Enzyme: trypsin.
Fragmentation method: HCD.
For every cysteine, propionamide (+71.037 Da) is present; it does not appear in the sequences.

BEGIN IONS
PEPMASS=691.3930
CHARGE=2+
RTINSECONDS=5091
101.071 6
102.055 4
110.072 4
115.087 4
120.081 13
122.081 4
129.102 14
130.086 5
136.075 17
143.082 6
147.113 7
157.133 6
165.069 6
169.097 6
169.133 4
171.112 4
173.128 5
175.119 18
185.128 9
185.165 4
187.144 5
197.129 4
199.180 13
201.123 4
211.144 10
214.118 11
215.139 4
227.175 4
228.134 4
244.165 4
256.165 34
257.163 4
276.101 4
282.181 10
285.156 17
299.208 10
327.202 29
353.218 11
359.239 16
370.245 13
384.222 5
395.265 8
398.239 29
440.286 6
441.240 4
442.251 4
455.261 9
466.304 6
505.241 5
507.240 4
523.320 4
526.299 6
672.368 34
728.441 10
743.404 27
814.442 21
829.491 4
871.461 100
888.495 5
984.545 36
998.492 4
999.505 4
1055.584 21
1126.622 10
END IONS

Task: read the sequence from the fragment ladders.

The precursor at m/z 691.3930, charge 2+, has a neutral mass of 1380.771 Da.

y series, reading in from the C-terminus, initial value water plus a proton (19.018):
y1 175.119: +156.101 = R
y3 359.239: +184.120 = possibly A + L/I (order not shown)
y? 672.368: +313.129 = an unassigned stretch
y? 743.404: +71.036 = A
y? 814.442: +71.038 = A
y? 871.461: +57.019 = G
y? 984.545: +113.084 = L/I
y? 1055.584: +71.039 = A
y? 1126.622: +71.038 = A
End of the y ladder to MH+: 255.16 = possibly R + V (order not shown)

b ions in order from the N-terminus, measured from a proton (1.007):
b2 143.082: +142.075 = tentatively A + A
b3 256.165: +113.083 = L/I
b4 327.202: +71.037 = A
b5 398.239: +71.037 = A

Sequence with mass gaps: {142.075}LAALGAA{313.129}{184.120}R. Any L could be I.

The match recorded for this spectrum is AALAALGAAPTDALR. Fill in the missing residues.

142.075 Da is AA, whose residues add up to 142.074.
313.129 Da is PTD, whose residues add up to 313.127.
184.120 Da is AL, whose residues add up to 184.121.
Peptide mass: 1380.773 Da (calculated).

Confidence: near certain, 99%
Peak identities:
175.119: y1 +R
359.239: y3 +AL
672.368: y6 +PTD
743.404: y7 +A
814.442: y8 +A
871.461: y9 +G
984.545: y10 +L
1055.584: y11 +A
1126.622: y12 +A
143.082: b2 +AA
256.165: b3 +L
327.202: b4 +A
398.239: b5 +A
115.087: a2
299.208: a4
370.245: a5
157.133: int. AL-CO
169.097: int. AP
171.112: int. LG
185.128: int. AL